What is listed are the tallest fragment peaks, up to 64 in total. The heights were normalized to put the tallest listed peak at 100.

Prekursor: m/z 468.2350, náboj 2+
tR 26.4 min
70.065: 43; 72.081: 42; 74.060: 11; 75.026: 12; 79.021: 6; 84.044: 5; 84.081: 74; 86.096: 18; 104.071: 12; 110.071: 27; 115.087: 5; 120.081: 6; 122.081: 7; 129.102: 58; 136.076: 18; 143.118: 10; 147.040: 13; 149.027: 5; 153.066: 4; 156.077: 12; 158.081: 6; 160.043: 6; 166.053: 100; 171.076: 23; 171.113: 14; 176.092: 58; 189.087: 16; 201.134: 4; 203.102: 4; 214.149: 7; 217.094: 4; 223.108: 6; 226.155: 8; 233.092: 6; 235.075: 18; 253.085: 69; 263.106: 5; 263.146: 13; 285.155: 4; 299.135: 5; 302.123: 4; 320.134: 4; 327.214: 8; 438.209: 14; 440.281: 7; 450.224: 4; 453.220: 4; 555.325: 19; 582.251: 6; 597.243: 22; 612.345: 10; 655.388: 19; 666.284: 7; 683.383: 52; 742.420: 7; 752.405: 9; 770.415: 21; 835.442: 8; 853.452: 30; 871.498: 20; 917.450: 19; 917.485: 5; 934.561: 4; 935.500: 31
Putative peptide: VARVEGASM[+15.9949]
Assignment confidence: secure, 99%
Elemental formula: C37H66N12O14S | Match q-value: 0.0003 | Protein: Mitochondrial inner membrane protease subunit 2 (IMMP2L, Q96T52) | Position in protein: 36-44 | Residues whose order the peaks leave open: V1-A2, V4-E5
Marked peaks:
* 166.053 = y1
* 253.085 = y2
* 683.383 = b7
* 72.081 = imm V
* 770.415 = b8
* 655.388 = a7
* 555.325 = b5
* 235.075 = y2-H2O
* 189.087 = y2-CH4SO
* 171.113 = b2
* 143.118 = a2
* 612.345 = b6
* 752.405 = b8-H2O
* 327.214 = b3
* 742.420 = a8
* 84.044 = imm E-H2O

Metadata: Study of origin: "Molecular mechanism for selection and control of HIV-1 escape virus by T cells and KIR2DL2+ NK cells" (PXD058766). Organisms in this study: Homo sapiens and Human immunodeficiency virus 1. Experimental condition: strain: CD4.221-C*12:02; material: B lymphoblastoid cells; treatment: HIV-1 NL4-3 PolV472A infection; genotype: virus Pol V472A mutant; time: 3 days post infection; extract: HLA class I peptides (W6/32 immunoprecipitation); fraction: even fraction pool. There was no protease digestion in this experiment. Acquisition was done on Q Exactive HF.